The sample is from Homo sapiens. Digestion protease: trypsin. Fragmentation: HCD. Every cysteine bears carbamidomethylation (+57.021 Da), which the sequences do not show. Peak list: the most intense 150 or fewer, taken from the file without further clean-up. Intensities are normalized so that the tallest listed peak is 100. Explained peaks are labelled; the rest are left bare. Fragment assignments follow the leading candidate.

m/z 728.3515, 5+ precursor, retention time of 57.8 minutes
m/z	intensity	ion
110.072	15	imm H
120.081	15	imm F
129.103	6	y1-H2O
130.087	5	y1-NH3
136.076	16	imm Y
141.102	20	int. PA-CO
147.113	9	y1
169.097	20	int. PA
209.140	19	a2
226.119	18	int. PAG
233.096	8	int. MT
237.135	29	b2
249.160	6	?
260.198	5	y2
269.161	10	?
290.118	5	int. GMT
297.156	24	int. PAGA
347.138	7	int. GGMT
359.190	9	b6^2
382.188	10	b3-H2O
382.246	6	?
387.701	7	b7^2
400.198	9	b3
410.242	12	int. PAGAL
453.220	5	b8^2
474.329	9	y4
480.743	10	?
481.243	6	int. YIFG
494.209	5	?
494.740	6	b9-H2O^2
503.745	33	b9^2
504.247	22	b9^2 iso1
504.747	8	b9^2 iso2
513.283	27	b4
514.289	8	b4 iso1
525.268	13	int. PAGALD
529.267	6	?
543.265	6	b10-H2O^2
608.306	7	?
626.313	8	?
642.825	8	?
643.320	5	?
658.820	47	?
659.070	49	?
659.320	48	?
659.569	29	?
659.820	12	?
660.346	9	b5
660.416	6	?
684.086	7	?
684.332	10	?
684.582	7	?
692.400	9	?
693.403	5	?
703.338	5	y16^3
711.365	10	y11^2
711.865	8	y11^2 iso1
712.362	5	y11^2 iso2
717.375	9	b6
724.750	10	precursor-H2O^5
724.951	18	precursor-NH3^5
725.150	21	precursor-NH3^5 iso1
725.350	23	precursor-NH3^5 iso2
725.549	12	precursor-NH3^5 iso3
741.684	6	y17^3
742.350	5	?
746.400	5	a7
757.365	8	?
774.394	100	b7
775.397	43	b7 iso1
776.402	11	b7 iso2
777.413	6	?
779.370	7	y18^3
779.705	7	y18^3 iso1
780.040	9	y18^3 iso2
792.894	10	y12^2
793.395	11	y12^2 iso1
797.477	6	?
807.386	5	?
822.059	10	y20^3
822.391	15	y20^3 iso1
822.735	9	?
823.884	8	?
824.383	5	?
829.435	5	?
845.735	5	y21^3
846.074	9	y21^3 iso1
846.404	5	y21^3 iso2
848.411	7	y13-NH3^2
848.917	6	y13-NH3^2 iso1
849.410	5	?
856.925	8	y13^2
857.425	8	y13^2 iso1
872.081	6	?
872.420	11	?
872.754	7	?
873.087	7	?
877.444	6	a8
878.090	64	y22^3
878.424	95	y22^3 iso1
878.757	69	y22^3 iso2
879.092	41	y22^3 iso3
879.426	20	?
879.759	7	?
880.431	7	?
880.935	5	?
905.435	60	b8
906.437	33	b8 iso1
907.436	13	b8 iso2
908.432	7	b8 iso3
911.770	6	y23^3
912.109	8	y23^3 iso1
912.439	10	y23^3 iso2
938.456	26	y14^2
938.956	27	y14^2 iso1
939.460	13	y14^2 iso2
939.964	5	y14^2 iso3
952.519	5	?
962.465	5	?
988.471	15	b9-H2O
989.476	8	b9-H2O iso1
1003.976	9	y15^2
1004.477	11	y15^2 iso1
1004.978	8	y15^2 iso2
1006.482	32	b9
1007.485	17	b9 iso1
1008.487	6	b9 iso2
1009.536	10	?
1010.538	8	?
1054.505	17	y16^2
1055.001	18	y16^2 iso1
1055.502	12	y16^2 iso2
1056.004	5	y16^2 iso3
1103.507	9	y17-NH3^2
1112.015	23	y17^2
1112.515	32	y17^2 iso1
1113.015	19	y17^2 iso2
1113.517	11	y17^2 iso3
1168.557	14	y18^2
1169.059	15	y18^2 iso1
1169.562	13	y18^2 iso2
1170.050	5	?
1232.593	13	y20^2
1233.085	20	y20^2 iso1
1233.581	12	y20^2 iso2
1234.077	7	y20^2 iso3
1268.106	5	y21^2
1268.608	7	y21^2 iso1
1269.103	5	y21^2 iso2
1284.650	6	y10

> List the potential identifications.
HVYIFGGMTPAGALDTMYQYHTEEQHWTLLK
Estimated probability: 0.99

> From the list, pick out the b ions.
b2, b3, b4, b5, b6, b7, b8 and b9.

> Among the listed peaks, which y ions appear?
y1, y2, y4, y10, y11, y12, y13, y14, y15, y16, y17, y18, y20, y21, y22 and y23.

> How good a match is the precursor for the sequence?
Theoretical m/z 728.3507; mass error +1.1 ppm.

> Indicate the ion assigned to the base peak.
The ion b7 accounts for m/z 774.394: the first 7 residues (HVYIFGG), charge 1+.